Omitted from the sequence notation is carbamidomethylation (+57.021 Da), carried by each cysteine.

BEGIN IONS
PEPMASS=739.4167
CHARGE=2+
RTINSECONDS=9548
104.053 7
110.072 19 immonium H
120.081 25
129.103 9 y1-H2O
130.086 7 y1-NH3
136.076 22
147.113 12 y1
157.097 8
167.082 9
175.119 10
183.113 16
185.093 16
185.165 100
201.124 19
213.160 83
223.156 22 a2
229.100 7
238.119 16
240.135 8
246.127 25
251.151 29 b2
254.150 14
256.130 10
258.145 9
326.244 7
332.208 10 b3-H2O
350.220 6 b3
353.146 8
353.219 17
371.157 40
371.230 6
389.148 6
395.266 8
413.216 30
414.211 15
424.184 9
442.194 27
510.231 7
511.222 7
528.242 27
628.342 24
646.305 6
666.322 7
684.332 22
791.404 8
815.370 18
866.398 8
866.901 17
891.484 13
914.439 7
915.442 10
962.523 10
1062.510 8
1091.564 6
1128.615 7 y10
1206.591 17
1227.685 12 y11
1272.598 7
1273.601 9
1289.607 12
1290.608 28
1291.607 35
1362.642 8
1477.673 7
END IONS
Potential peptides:
* HLVSPEVLDLLDK: about even, 50%
Neutral mass: 1476.819 Da

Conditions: Experimental condition: organism: Gallus gallus; fraction: high-pH fraction 7. The proteins were cleaved with trypsin. Instrument and fragmentation method: Q Exactive, HCD.